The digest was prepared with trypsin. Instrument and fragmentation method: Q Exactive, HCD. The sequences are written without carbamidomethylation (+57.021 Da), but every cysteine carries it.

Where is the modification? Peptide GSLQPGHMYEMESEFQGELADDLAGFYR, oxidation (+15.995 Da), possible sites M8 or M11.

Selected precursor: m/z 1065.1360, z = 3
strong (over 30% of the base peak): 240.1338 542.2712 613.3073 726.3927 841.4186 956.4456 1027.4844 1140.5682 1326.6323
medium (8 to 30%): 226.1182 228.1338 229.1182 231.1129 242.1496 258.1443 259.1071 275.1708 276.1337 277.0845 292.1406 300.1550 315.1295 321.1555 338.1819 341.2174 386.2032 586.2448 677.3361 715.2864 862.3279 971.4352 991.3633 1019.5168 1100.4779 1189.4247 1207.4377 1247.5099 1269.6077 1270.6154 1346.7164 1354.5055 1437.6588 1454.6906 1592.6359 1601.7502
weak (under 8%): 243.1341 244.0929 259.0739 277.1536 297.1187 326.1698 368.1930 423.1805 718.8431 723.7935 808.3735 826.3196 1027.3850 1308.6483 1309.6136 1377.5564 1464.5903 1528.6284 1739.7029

The modification is located at M11, i.e. GSLQPGHMYEM[Oxidation]ESEFQGELADDLAGFYR. What is seen for b8+ at 808.3735, b9+ at 971.4352 and b10+ at 1100.4779 fits M11 and does not fit M8.

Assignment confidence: 99%
Annotated peaks: 338.1819 is y2+, 542.2712 is y4+, 613.3073 is y5+, 726.3927 is y6+, 841.4186 is y7+, 956.4456 is y8+, 1027.4844 is y9+, 1140.5682 is y10+, 1269.6077 is y11+, 1326.6323 is y12+, 1454.6906 is y13+, 1601.7502 is y14+, 258.1443 is b3+, 386.2032 is b4+, 677.3361 is b7+, 808.3735 is b8+, 971.4352 is b9+, 1100.4779 is b10+, 1247.5099 is b11+, 1592.6359 is b14+, 1739.7029 is b15+, 321.1555 is y2-NH3+, 1309.6136 is y12-NH3+, 1437.6588 is y13-NH3+, 718.8431 is y13-H2O++, 240.1338 is b3-H2O+, 368.1930 is b4-H2O+, 1528.6284 is b14-CH4SO+, 226.1182 is internal-QP, 229.1182 is internal-DL, 242.1496 is internal-LQ, 243.1341 is internal-EL, 259.0739 is internal-EM[Oxidation]-H2O, 276.1337 is internal-FQ, 277.0845 is internal-EM[Oxidation], 292.1406 is internal-PGH, 297.1187 is internal-QGE-H2O, 300.1550 is internal-GEL, 315.1295 is internal-QGE, 423.1805 is internal-PGHM, 586.2448 is internal-PGHMY, 715.2864 is internal-PGHMYE, 1270.6154 is y11+ M+1